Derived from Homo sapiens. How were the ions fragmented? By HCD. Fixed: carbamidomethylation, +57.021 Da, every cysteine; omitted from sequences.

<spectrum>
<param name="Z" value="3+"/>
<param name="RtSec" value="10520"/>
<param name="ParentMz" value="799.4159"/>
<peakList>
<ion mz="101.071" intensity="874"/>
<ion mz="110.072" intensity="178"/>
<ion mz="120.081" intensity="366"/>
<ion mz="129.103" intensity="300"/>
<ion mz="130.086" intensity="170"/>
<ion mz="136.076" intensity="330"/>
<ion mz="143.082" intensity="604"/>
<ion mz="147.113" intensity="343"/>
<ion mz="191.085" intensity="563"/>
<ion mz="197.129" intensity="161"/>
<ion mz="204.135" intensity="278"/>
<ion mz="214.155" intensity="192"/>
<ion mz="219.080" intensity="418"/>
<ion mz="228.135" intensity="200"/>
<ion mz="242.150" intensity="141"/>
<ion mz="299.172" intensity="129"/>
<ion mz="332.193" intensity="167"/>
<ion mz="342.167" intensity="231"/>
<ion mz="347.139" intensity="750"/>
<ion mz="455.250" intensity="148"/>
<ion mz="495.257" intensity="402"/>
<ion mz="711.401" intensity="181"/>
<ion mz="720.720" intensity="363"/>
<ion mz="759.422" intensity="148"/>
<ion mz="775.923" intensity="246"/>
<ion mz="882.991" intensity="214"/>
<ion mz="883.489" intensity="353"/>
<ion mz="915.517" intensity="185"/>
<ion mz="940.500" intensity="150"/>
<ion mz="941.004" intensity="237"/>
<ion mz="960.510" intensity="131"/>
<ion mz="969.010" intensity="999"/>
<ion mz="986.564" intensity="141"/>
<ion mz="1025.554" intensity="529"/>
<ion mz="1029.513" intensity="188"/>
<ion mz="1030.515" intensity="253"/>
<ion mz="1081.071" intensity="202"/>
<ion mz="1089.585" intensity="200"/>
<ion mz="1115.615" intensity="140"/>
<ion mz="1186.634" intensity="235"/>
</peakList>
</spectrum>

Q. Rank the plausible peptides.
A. SMQIGDTIEFRGPSGLLVYQGK, probability 99%

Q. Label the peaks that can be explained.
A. 969.010: y(18) 2+ | 101.071: Imm-Q | 347.139: b(3) | 191.085: a(2) | 1025.554: y(19) 2+ | 219.080: b(2) | 495.257: y(4) | 120.081: Imm-F | 883.489: y(16) 2+ isotope | 147.113: y(1) | 136.076: Imm-Y | 129.103: y(1)-H2O | 204.135: y(2) | 775.923: y(14) 2+ | 941.004: y(17) 2+ isotope | 882.991: y(16) 2+ | 1081.071: y(20)-NH3 2+ | 1089.585: y(20) 2+ | 214.155: int QI-CO | 711.401: y(13) 2+ | 130.086: y(1)-NH3 | 332.193: y(3) | 940.500: y(17) 2+ | 242.150: int QI | 299.172: int QIG